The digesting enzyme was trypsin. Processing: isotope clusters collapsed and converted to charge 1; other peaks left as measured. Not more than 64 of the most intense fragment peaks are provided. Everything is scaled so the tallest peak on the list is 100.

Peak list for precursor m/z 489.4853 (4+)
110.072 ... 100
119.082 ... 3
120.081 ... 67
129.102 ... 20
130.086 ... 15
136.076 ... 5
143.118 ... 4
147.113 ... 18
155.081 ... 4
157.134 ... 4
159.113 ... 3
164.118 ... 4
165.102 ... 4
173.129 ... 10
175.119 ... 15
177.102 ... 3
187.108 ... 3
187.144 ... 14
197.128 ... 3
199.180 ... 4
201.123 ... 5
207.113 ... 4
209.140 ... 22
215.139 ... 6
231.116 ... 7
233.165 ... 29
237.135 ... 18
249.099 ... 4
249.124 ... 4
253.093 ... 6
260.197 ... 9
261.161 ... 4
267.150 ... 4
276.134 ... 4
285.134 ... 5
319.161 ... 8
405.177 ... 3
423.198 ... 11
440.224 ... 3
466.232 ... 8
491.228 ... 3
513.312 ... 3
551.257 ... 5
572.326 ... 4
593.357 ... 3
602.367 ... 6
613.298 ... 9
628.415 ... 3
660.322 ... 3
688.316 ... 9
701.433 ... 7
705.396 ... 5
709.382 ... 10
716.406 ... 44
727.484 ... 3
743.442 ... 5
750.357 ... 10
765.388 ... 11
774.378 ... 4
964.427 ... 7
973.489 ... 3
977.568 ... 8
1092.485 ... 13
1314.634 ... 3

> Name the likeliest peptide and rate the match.
HVADQHFEQIHFFGDK
Estimated probability: 99%

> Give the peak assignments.
110.07 immonium H | 120.08 immonium F | 209.14 a2 | 129.10 y1-H2O | 237.14 b2 | 147.11 y1 | 130.09 y1-NH3 | 1092.49 b9 | 423.20 b4 | 750.36 y6 | 613.30 y5 | 688.32 b6 | 466.23 y4 | 319.16 y3 | 964.43 b8 | 285.13 HF internal | 551.26 b5 | 276.13 b5++ | 660.32 a6 | 973.49 y8-H2O | 405.18 FEQ internal